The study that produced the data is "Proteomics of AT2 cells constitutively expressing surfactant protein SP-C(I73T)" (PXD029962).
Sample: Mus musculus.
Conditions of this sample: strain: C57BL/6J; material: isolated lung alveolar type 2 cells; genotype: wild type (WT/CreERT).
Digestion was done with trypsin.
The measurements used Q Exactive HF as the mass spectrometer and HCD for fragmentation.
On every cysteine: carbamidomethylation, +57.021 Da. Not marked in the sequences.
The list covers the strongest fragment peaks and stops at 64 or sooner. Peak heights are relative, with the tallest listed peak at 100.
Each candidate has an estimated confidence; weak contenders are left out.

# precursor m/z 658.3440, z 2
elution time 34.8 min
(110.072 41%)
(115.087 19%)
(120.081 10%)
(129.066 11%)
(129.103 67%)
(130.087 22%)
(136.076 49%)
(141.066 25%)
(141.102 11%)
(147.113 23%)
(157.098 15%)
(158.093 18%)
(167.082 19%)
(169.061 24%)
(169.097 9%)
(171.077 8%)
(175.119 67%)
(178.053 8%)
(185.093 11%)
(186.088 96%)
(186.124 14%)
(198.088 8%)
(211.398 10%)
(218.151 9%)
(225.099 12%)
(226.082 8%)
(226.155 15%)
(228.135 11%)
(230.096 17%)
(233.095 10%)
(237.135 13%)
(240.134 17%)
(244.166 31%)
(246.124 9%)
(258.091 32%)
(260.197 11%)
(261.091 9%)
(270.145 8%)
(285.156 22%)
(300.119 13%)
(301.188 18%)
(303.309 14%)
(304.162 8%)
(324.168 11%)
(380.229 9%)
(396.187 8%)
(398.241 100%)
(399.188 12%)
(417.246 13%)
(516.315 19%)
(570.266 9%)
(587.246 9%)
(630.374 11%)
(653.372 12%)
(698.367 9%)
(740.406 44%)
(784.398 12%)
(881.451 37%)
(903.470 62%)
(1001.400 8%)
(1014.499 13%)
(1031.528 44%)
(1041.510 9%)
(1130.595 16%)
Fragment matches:
y1	175.12
y2	304.16
y3	417.25
y4	516.32
y5	653.37
y6	740.41
y7	903.47
y8	1031.53
y9	1130.60
b2	186.09
b3	285.16
y8-NH3	1014.50
b2-NH3	169.06
b4-NH3	396.19
a2	158.09
SH internal	225.10
VQ internal	228.14
HV internal	237.14
SHV internal	324.17
imm. H	110.07
imm. Y	136.08
ID: ANVQYSHVLER - 99%
Calculated monoisotopic mass: 1314.6680 Da
Precursor error: +4.1 ppm
Bonds covered: 9 of 10
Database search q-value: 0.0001
Source protein: Cytoplasmic dynein 2 heavy chain 1 (Dync2h1, Q45VK7)
Residues: 3094-3104
Organism: Mus musculus
Residues whose order the peaks leave open: A1-N2